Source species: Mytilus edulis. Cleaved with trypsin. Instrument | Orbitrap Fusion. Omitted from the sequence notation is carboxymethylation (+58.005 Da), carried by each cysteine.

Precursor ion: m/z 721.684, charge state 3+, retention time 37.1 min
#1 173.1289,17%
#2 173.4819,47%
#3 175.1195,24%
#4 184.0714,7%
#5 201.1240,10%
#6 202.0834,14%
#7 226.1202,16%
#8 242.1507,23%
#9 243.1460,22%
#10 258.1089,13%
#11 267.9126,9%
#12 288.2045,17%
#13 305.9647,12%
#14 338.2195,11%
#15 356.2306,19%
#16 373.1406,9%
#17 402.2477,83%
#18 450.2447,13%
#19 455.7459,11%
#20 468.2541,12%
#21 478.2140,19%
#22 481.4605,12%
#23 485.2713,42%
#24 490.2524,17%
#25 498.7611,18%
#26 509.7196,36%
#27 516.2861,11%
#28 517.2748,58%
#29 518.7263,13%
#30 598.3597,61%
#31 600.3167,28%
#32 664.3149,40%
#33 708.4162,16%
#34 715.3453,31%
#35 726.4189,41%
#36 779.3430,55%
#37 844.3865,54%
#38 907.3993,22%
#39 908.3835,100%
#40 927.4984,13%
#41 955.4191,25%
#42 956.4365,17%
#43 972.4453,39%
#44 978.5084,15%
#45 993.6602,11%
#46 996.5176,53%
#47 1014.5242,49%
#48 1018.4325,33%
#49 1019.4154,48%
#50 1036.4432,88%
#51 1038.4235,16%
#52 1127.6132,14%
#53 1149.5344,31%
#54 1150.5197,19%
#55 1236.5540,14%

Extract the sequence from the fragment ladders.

With m/z 721.684 and charge 3+, the precursor has a neutral mass of 2162.030 Da.

Stepping through the y ions from the C-terminus, beginning from water plus a proton (19.018):
y1 175.1195: +156.1017 = R
y2 288.2045: +113.0850 = L/I
y3 402.2477: +114.0432 = N
y4 517.2748: +115.0271 = a mass that would fit D
y5 664.3149: +147.0401 = M(+15.99)
y6 779.3430: +115.0281 = D
y7 908.3835: +129.0405 = E
y8 1036.4432: +128.0597 = Q
y9 1149.5344: +113.0912 = L/I
y10 1236.5540: +87.0196 = S
Interval from the last y ion to the full peptide (MH+): 926.48 = a gap, left open

b ions read from the N-terminal end; the starting point is a proton (1.007):
b2 243.1460: +242.1387 = possibly E + L/I, or K + N
b3 356.2306: +113.0846 = L/I
b4 485.2713: +129.0407 = E
b5 598.3597: +113.0884 = L/I
b6 726.4189: +128.0592 = Q
b8 927.4984: +201.0795 = possibly N + S
b9 1014.5242: +87.0258 = S
b10 1127.6132: +113.0890 = L/I

Result: [242.1387]LELQ[201.0795]SLQEDM[Oxidation][115.0271]NLR, incomplete where a mass is shown. L = Leu or Ile.

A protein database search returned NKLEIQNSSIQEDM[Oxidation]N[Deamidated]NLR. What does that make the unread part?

Gap 242.1387 -> NK (242.138)
Gap 201.0795 -> NS (201.075)
Gap 115.0271 -> N[Deamidated] (115.027)
Calculated mass 2162.027 Da; observed 2162.030 Da.

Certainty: 85%
Runners-up: NKLEIQNSSIQEDM[Oxidation]NN[Deamidated]LR (15%)
Annotation for the leading candidate:
* 175.1195 = y1
* 288.2045 = y2
* 402.2477 = y3
* 517.2748 = y4
* 664.3149 = y5
* 779.3430 = y6
* 908.3835 = y7
* 1036.4432 = y8
* 518.7263 = y8 2+
* 1149.5344 = y9
* 1236.5540 = y10
* 243.1460 = b2
* 356.2306 = b3
* 485.2713 = b4
* 598.3597 = b5
* 726.4189 = b6
* 927.4984 = b8
* 1014.5242 = b9
* 1127.6132 = b10
* 600.3167 = y5-CH4SO
* 715.3453 = y6-CH4SO
* 844.3865 = y7-CH4SO
* 972.4453 = y8-CH4SO
* 1018.4325 = y8-H2O
* 1019.4154 = y8-NH3
* 509.7196 = y8-H2O 2+
* 226.1202 = b2-NH3
* 338.2195 = b3-H2O
* 468.2541 = b4-NH3
* 708.4162 = b6-H2O
* 455.7459 = b8-NH3 2+
* 996.5176 = b9-H2O
* 498.7611 = b9-H2O 2+
* 173.1289 = SI-CO internal
* 184.0714 = NS-H2O internal
* 201.1240 = SI internal
* 202.0834 = NS internal
* 242.1507 = IQ internal
* 258.1089 = QE internal
* 373.1406 = QED internal